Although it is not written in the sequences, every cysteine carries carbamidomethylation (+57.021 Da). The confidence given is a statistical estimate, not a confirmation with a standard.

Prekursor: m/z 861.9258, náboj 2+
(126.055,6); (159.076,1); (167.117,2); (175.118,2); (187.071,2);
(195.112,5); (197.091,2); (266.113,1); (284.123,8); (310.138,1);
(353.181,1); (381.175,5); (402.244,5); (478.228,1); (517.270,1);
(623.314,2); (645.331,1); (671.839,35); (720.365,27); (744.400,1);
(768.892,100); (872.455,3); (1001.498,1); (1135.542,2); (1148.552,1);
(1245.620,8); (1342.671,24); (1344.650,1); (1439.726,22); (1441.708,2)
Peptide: DAPPPPFEQVQDQVR, 0.99
Modifications: none
Calculated monoisotopic mass: 1721.8373 Da
Explained intensity: 95%
Cleavages seen: 11 of 14
Ion assignments:
- y1, 175.12
- y3, 402.24
- y4, 517.27
- y5, 645.33
- y6, 744.40
- y7, 872.46
- y8, 1001.50
- y10, 1245.62
- y10 2+, 623.31
- y11, 1342.67
- y11 2+, 671.84
- y12, 1439.73
- y12 2+, 720.37
- y13 2+, 768.89
- b2, 187.07
- b3, 284.12
- b4, 381.18
- b5, 478.23
- b3-H2O, 266.11
- a2, 159.08
- a4, 353.18
- internal PP-CO, 167.12
- internal PP, 195.11

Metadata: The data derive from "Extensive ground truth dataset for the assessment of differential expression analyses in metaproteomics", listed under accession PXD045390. The peptides come from proteins digested with trypsin. Instrument used: Orbitrap Exploris 480. Fragmentation used: HCD.